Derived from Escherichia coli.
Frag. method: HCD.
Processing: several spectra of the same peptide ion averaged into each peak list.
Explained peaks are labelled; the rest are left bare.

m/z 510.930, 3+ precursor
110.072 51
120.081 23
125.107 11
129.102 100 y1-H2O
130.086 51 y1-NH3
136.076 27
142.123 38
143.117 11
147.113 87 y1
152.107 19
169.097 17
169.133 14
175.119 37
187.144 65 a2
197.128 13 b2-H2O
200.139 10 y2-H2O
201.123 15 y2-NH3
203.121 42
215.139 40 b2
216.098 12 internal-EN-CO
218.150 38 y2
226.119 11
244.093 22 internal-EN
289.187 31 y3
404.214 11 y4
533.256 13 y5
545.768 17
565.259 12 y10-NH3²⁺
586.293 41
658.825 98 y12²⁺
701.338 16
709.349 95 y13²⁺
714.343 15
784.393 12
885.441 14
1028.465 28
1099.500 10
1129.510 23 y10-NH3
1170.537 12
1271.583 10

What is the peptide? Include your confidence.
LTGIRVENDEDAAK, high, 99%

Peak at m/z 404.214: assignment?
At m/z 404.214 the ion is y4, which denotes the last 4 residues (DAAK), charge 1+.

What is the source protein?
Ribokinase (rbsK, P0A9J6), residues 194 to 207.